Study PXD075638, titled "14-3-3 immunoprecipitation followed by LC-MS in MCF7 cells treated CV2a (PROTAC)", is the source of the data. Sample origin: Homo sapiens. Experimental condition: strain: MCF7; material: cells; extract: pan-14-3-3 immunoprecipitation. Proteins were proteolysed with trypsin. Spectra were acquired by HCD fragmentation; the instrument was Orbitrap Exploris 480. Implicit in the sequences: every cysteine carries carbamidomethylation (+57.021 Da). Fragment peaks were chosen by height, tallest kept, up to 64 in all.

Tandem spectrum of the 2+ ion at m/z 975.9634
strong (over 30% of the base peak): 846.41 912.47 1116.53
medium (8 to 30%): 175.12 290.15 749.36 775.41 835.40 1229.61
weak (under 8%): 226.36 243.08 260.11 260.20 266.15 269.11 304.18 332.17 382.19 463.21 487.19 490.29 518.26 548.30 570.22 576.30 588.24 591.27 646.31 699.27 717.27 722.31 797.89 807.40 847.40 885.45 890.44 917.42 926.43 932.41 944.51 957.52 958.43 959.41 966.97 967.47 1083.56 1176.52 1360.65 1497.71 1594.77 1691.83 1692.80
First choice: VCPPHMLPEDGANLSSAR
Estimated confidence: confident
Mods: only the fixed ones | Molecular formula: C81H131N25O27S2 | Theoretical neutral mass: 1949.9088 Da | Mass error: +1.8 ppm | Cleavages seen: 10 of 17 | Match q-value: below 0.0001 | Neutral mass: 1949.912 Da | Order not fixed by the main ion series: P8-E9, G11-A17
What each peak is: 175.12 y1+ | 775.41 y8+ | 890.44 y9+ | 1116.53 y11+ | 1229.61 y12+ | 1360.65 y13+ | 1497.71 y14+ | 749.36 y14++ | 1594.77 y15+ | 797.89 y15++ | 1691.83 y16+ | 846.41 y16++ | 926.43 y17++ | 260.11 b2+ | 591.27 b5+ | 722.31 b6+ | 835.40 b7+ | 1176.52 b10+ | 917.42 y17-H2O++ | 807.40 a7+ | 269.11 internal HM | 332.17 internal PPH | 382.19 internal HML | 463.21 internal PPHM | 576.30 internal PPHML